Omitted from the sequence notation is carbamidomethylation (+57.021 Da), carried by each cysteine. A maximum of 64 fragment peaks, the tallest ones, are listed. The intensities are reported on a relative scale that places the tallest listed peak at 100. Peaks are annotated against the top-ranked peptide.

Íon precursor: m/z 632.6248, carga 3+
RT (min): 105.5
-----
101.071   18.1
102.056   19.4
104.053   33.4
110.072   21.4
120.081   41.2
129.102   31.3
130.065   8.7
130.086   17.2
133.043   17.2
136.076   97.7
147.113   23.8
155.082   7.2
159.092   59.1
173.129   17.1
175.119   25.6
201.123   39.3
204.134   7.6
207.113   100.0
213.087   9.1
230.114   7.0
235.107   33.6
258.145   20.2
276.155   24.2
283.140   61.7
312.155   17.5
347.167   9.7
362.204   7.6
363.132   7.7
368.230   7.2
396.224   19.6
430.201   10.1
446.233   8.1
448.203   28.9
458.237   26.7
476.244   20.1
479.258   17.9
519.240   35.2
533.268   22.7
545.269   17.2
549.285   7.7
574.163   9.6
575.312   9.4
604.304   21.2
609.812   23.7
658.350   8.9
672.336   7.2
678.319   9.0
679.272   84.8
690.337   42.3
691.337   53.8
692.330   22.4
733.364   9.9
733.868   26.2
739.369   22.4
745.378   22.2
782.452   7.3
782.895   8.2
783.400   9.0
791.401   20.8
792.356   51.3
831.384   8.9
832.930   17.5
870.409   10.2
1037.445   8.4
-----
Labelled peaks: y1 +K (147.113) | y2 +E (276.155) | y4 +GD (448.203) | y5 +A (519.240) | y6 +C (679.272) | y7 +L (792.356) | y9 +NM (1037.445) | y15++ (831.384) | b2 +AY (235.107) | y1-H2O (129.102) | y1-NH3 (130.086) | y2-H2O (258.145) | a2 (207.113) | internal-PGQ (283.140) | internal-PGQI (396.224) | immonium Q (101.071) | immonium E (102.056) | immonium M (104.053) | immonium C(cam) (133.043) | immonium Y (136.076)
Interpretation: AYPGQITQNMLCAGDEK (99%)
Molecular formula: C79H126N22O28S2 | Error: -1.5 ppm | Matched intensity: 48% | Cleavages seen: 8 of 16 | Source protein: Kallikrein-6 isoform A preproprotein (KLK6, F6XIP4) | Species: Macaca mulatta | Order not shown by the fragments: A1-Y2, P3-Q8, N9-M10, G14-D15

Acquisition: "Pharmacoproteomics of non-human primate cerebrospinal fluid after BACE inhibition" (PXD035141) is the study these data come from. The origin of the sample is Macaca mulatta. Experimental condition: material: cerebrospinal fluid. For digestion, trypsin was used. Note that the data were acquired on Q Exactive with HCD fragmentation.